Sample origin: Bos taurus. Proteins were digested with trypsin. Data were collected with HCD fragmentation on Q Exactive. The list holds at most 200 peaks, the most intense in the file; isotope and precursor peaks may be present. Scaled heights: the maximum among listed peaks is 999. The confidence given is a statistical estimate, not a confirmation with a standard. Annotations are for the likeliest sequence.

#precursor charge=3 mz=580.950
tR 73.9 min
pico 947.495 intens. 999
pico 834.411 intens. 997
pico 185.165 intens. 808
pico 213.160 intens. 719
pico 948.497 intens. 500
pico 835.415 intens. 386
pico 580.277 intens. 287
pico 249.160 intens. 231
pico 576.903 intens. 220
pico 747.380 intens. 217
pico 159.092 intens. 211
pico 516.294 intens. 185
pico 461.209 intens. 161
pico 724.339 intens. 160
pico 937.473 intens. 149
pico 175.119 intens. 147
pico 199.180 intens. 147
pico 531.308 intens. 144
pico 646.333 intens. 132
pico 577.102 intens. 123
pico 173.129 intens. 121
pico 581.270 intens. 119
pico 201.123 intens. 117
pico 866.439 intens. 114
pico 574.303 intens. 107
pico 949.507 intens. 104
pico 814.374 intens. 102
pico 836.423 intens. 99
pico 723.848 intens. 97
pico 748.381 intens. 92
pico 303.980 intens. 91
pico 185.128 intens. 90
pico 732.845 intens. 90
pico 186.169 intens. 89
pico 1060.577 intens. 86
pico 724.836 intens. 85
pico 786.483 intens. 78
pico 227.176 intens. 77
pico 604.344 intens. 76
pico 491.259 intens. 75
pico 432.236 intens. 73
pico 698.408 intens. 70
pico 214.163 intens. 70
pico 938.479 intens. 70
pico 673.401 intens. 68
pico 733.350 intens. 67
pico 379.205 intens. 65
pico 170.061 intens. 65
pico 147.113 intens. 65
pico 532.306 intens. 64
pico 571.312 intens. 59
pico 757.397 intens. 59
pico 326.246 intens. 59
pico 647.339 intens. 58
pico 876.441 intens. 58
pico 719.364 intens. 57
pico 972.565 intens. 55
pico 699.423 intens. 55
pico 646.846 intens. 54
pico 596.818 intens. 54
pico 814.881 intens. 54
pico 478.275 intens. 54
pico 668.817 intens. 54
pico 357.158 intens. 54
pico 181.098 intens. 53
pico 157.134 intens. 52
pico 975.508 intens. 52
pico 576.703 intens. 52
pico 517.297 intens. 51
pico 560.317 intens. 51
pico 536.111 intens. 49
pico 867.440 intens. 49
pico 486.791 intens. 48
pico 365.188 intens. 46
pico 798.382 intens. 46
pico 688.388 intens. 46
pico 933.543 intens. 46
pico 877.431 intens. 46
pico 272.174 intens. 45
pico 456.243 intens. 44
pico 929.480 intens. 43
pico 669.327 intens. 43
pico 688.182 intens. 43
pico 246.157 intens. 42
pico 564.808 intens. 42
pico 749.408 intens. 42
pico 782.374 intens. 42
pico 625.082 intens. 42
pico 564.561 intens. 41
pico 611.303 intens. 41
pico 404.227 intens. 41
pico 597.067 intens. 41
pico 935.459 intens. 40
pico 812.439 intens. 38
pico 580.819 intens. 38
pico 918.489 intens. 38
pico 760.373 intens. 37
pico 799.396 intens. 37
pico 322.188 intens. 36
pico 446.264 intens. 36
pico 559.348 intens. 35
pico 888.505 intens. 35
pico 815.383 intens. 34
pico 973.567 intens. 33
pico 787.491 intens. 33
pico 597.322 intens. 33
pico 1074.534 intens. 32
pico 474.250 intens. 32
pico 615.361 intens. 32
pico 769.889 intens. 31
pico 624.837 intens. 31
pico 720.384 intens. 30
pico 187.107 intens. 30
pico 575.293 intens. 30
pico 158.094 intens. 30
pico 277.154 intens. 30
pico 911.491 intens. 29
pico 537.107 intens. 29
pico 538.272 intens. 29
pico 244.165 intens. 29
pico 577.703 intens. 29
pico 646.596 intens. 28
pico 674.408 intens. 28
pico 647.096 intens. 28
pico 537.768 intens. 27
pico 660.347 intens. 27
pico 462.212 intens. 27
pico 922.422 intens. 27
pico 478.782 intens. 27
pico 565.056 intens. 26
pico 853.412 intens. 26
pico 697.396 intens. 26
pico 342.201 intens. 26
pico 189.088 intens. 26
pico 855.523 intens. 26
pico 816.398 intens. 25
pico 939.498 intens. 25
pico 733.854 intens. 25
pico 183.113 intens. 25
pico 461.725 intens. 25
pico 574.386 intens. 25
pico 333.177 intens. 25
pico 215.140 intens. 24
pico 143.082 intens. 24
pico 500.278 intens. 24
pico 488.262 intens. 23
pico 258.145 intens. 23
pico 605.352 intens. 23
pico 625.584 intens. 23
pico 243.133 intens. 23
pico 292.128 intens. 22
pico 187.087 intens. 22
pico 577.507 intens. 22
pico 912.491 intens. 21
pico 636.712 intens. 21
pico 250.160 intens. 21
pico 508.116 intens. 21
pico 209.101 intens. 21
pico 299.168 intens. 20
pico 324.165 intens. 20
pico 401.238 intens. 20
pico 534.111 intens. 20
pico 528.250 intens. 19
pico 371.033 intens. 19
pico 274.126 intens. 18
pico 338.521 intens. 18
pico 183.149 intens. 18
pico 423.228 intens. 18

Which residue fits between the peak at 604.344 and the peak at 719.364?
Observed difference: 115.020. Matching residue: aspartate (D). Residue mass: 115.027.

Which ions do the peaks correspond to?
| m/z | ion |
|---|---|
| 175.119 | y1+ +R |
| 404.227 | y4+ +GAT |
| 491.259 | y5+ +S |
| 604.344 | y6+ +L |
| 719.364 | y7+ +D |
| 866.439 | y8+ +F |
| 937.473 | y9+ +A |
| 1074.534 | y10+ +H |
| 537.768 | y10++ |
| 611.303 | y11++ +F |
| 668.817 | y12++ +D |
| 732.845 | y13++ +Q |
| 814.374 | y14++ +Y |
| 277.154 | b2+ +LY |
| 158.094 | y1-NH3+ |
| 723.848 | y13-H2O++ |
| 724.339 | b13-H2O++ |
| 249.160 | a2+ |
| 538.272 | y10++ iso1 |
| 605.352 | y6+ iso1 |
| 724.836 | b13-H2O++ iso1 |
| 733.350 | y13++ iso1 |
| 733.854 | y13++ iso2 |
| 814.881 | y14++ iso1 |
| 815.383 | y14++ iso2 |
| 867.440 | y8+ iso1 |
| 938.479 | y9+ iso1 |

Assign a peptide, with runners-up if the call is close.
LYQDFHAFDLSGATR
How sure: very high, 99%
Probably co-isolated: VLISTDVWAR (2+), giving b2+ 213.160, y2+ 246.157, b3+ 326.246, y3+ 432.236, y5+ 646.333, y6+ 747.380, y7+ 834.411, y8+ 947.495, y9+ 1060.577